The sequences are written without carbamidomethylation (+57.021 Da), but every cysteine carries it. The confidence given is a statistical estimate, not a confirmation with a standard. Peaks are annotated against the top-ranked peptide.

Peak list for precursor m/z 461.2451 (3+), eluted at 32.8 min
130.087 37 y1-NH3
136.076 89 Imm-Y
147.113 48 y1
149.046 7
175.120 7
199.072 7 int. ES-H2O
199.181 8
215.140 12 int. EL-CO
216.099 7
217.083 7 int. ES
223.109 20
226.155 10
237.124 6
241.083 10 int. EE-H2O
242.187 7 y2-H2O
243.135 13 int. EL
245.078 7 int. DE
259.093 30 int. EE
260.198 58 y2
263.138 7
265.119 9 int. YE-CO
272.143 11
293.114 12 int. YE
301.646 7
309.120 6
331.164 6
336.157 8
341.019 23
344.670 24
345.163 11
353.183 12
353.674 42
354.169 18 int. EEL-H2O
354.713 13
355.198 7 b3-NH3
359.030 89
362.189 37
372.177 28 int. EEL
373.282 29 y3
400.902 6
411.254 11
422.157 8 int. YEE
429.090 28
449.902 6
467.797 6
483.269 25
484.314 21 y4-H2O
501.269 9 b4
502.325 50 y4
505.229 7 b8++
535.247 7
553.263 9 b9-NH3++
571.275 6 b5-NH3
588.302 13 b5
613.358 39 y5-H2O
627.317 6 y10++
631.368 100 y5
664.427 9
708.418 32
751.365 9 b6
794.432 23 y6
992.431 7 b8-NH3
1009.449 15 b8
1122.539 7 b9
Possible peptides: {"KKDESYEELLK": "very high, 99%"}
Modifications: none
Calculated monoisotopic mass: 1380.7137 Da
Precursor mass error: -0.1 ppm
Matched intensity: 61%
Protein: Titin (Ttn, A2ASS6)
Residues: 2028-2038
Observed mass: 1380.713 Da
Stretches of unproven order: K2-E4

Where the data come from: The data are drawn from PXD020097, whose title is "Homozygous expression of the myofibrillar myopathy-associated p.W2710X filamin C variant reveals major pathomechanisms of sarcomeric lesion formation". Species sampled: Mus musculus. The study examines homozygous knock-in mice carrying the myofibrillar myopathy-associated filamin C p.W2711X truncation to uncover mechanisms of sarcomeric lesion formation. Type I and type II fibers were laser-microdissected from soleus muscle of homozygous and wild-type mice and compared by label-free spectral-counting proteomics. Recorded for this sample: material: soleus muscle fiber sarcoplasm, laser-microdissected; extract: tryptic digest. Digested with trypsin. Tandem mass spectra were obtained on Q Exactive.